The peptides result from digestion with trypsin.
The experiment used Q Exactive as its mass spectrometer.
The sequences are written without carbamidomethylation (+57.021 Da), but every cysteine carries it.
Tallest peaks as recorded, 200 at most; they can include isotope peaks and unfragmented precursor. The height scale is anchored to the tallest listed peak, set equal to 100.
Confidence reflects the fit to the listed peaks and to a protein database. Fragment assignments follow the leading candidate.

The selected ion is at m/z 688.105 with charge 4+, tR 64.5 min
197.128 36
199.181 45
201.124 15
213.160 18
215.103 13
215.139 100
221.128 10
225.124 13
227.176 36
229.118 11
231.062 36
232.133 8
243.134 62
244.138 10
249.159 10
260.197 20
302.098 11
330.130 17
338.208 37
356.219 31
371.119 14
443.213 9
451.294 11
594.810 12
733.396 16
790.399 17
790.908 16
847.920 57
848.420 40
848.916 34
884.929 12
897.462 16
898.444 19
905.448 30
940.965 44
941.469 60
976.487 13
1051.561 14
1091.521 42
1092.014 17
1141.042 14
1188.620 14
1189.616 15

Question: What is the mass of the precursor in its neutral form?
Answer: Take the m/z, subtract 1.00728, multiply what remains by 4, and you get 2748.391 Da.

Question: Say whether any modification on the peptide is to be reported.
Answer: No, none to report.

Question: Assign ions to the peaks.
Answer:
260.197: y_2 +IK
1051.561: y_8
1188.620: y_9 +H
594.810: y_9++
790.399: y_12++ +DYL
847.920: y_13++ +D
897.462: y_14++ +V
940.965: y_15++ +S
976.487: y_16++ +A
1091.521: y_18++ +DD
1141.042: y_19++ +V
243.134: b_2 +EI
356.219: b_3 +I
225.124: b_2-H2O
338.208: b_3-H2O
451.294: b_4-H2O
905.448: b_16-H2O++
215.139: a_2
199.181: internal II-CO
213.160: internal LV
215.103: internal VD
227.176: internal II
231.062: internal DD
302.098: internal DDA
330.130: internal VDD
443.213: internal LVDD
244.138: b_2 M+1
790.908: y_12++ M+1
848.420: y_13++ M+1
848.916: y_13++ M+2
941.469: y_15++ M+1
1092.014: y_18++ M+1
1189.616: y_9 M+1

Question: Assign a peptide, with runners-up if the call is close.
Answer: EIILVDDASVDDYLHEKLEEYIK (prob. 0.99)

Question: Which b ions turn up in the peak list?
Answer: b2 and b3.

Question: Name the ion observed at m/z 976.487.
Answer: The peak at m/z 976.487 is y_16++: the last 16 residues (ASVDDYLHEKLEEYIK), charge 2+.